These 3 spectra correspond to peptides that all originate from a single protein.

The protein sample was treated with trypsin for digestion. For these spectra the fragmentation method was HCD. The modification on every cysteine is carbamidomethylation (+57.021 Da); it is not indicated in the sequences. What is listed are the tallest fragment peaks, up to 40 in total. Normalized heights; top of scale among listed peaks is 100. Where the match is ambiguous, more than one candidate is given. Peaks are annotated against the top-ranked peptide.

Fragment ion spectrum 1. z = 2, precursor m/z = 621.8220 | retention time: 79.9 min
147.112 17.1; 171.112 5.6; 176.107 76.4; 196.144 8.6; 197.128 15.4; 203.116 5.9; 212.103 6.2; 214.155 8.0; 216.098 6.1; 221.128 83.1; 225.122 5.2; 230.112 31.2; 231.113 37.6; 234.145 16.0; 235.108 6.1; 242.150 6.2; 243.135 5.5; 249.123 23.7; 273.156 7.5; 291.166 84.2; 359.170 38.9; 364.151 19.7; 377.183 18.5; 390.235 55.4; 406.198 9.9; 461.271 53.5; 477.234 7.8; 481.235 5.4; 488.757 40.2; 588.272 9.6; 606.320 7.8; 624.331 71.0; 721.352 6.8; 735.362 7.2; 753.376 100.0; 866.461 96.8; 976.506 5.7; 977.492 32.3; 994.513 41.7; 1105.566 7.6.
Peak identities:
ion	m/z
y1	147.112
y2	234.145
y3	291.166
y4	390.235
y5	461.271
y6	624.331
y7	753.376
y8	866.461
y9	994.513
b2	249.123
b3	377.183
y3-H2O	273.156
y6-H2O	606.320
y7-H2O	735.362
y9-H2O	976.506
y9-NH3	977.492
y9-H2O^2	488.757
b2-H2O	231.113
b3-H2O	359.170
a2	221.128
internal-AV	171.112
internal-TQ-H2O	212.103
internal-QI-CO	214.155
internal-IE-H2O	225.122
internal-TQ	230.112
internal-YA	235.108
internal-QI	242.150
internal-IE	243.135
internal-EYA	364.151
internal-IEY	406.198
internal-IEYA	477.234
Best candidate: FTQIEYAVGSK, probability 99%

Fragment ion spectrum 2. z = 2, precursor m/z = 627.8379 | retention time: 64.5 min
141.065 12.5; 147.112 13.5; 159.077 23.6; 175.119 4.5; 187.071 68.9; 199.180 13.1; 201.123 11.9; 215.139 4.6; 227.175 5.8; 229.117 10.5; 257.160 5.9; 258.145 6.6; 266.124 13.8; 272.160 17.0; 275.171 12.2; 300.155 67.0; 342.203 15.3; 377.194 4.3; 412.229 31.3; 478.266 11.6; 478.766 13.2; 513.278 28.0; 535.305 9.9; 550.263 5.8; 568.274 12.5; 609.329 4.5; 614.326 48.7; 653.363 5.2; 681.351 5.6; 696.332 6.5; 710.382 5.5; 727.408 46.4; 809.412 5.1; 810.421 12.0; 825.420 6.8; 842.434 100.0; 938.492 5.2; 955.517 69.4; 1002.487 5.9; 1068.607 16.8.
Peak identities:
ion	m/z
y1	147.112
y2	275.171
y3	412.229
y4	513.278
y5	614.326
y6	727.408
y7	842.434
y8	955.517
y8^2	478.266
y9	1068.607
b2	187.071
b3	300.155
y2-H2O	257.160
y2-NH3	258.145
y6-NH3	710.382
y8-NH3	938.492
a2	159.077
a3	272.160
internal-IL-CO	199.180
internal-LD-CO	201.123
internal-IT	215.139
internal-IL	227.175
internal-LD	229.117
internal-HQ	266.124
internal-ILD	342.203
y8^2 iso1	478.766
Best candidate: GEILDITTHQK, probability 99%

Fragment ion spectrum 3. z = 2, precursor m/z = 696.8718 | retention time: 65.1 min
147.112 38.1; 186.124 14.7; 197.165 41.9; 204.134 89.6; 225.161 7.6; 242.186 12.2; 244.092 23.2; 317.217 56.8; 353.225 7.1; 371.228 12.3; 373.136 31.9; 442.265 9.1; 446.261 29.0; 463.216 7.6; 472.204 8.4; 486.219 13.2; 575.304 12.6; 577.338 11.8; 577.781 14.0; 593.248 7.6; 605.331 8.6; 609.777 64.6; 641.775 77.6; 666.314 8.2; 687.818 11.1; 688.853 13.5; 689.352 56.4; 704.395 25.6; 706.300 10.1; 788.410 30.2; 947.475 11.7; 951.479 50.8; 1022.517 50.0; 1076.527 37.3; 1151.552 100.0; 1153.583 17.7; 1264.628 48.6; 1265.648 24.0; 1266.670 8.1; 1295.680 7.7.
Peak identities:
ion	m/z
y1	147.112
y2	204.134
y3	317.217
y4	446.261
y5	575.304
y6	689.352
y7	788.410
y8	951.479
y9	1022.517
y10	1151.552
y11	1264.628
b2	242.186
b3	371.228
b4	442.265
b5	605.331
b6	704.395
b8	947.475
b9	1076.527
y2-H2O	186.124
b2-NH3	225.161
b3-H2O	353.225
a5	577.338
internal-NE	244.092
internal-NEE	373.136
internal-EAYV	463.216
internal-VNEE	472.204
internal-NEEI	486.219
Best candidate: KIEAYVNEEIGK, probability 99%

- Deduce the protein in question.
  TIGR03545 family protein (B9G79_04545, A0A1Z3N5Z5, Bdellovibrio bacteriovorus).

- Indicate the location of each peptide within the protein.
  GEILDITTHQK (399-409), FTQIEYAVGSK (499-509), KIEAYVNEEIGK (570-581).

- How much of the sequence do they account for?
  34 of 651 residues (5%).